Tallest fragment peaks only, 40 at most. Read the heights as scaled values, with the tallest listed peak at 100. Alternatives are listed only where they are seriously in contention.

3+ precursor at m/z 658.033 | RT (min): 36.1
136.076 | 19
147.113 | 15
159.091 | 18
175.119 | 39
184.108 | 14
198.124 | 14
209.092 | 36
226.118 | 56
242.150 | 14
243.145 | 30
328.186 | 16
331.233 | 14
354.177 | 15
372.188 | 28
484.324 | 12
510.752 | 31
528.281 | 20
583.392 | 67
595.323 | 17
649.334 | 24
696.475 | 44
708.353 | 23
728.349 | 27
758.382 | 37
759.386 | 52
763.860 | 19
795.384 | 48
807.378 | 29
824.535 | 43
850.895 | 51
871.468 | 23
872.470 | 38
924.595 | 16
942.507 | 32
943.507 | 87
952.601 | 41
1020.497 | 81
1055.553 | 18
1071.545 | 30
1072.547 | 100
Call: RITLVLQQPQSGGPQGHR (highly likely, 90%)
Molecular formula: C84H142N30O25
Species: Mus musculus
Order not shown by the fragments: R1-L4, P9-Q10, G12-H17
Identified fragments:
175.119  y1
354.177  int(QQP)
484.324  b4
510.752  y10^2
583.392  b5
696.475  b6
708.353  y7
795.384  y8
824.535  b7
924.595  a8
952.601  b8
1020.497  y10

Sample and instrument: The biological material was derived from Mus musculus. Conditions of this sample: material: nuclear extract; extract: GFP-trap immunoprecipitate. Digestion enzyme: trypsin. Spectra were recorded on Q Exactive HF-X using HCD fragmentation.